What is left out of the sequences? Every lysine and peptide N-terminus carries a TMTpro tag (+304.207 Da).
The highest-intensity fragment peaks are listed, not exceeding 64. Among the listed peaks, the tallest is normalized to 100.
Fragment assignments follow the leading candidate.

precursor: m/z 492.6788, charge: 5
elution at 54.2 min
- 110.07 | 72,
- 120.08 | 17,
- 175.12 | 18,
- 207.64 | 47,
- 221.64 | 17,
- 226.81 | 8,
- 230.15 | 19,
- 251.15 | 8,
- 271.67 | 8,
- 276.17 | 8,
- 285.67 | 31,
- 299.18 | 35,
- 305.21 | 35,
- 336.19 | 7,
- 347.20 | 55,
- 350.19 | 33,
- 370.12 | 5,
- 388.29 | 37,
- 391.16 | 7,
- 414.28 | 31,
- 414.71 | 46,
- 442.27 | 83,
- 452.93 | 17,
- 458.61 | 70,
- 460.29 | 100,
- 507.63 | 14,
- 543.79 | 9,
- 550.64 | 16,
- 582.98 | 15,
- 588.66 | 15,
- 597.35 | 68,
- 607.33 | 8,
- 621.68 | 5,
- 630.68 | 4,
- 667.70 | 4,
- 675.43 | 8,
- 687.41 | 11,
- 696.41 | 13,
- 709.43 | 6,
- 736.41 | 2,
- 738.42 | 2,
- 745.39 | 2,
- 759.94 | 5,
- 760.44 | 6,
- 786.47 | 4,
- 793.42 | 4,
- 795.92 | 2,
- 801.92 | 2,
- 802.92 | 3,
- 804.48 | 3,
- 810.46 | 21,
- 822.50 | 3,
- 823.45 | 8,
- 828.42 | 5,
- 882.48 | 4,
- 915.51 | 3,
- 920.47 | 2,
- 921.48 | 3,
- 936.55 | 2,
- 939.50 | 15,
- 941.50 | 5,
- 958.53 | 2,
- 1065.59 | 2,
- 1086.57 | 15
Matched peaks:
| m/z | ion |
|---|---|
| 175.12 | y(1) +R |
| 276.17 | y(2) +T |
| 347.20 | y(3) +A |
| 460.29 | y(4) +L |
| 597.35 | y(5) +H |
| 299.18 | y(5)^2+ |
| 696.41 | y(6) +V |
| 810.46 | y(7) +N |
| 939.50 | y(8) +E |
| 1086.57 | y(9) +F |
| 543.79 | y(9)^2+ |
| 759.94 | y(10)^2+ +K |
| 630.68 | y(13)^3+ +EEL |
| 442.27 | b(1) +H |
| 221.64 | b(1)^2+ |
| 285.67 | b(2)^2+ +Q |
| 350.19 | b(3)^2+ +E |
| 828.42 | b(4) +E |
| 414.71 | b(4)^2+ |
| 941.50 | b(5) +L |
| 687.41 | b(6)^2+ +K |
| 458.61 | b(6)^3+ |
| 507.63 | b(7)^3+ +F |
| 550.64 | b(8)^3+ +E |
| 882.48 | b(9)^2+ +N |
| 588.66 | b(9)^3+ |
| 621.68 | b(10)^3+ +V |
| 414.28 | a(1) |
| 251.15 | int(HL) |
| 391.16 | int(FEN) |
| 675.43 | int(ELK) |
| 804.48 | int(EELK) |
| 822.50 | int(ELKF) |
| 110.07 | imm. H |
| 120.08 | imm. F |
| 305.21 | intact tag |
| 760.44 | y(10)^2+ iso1 |
Sequence: HQEELKFENVHLATR, probability 0.99
Modified residues: only the fixed ones
Chemical formula: C97[13C]14H177N27[15N]4O31
Share of listed intensity explained: 80%
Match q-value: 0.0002
From protein: succinate dehydrogenase (sdhA, Q6MRQ0)
Protein positions: 621-635
Neutral mass: 2458.358 Da
Residues the ladder does not order: none

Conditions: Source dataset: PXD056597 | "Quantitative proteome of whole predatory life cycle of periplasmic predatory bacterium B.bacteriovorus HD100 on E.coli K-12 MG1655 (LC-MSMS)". The sample material stems from Bdellovibrio bacteriovorus HD100. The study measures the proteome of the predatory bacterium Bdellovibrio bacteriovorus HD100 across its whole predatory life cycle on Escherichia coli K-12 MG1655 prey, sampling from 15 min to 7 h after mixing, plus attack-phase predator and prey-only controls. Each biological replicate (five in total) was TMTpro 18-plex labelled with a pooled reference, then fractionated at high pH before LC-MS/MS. The sample: strain: HD100 and K-12 MG1655; material: cell pellet; genotype: wild type; medium: Ca/HEPES buffer. The protein sample was treated with trypsin for digestion. Instrument used: Orbitrap Fusion Lumos.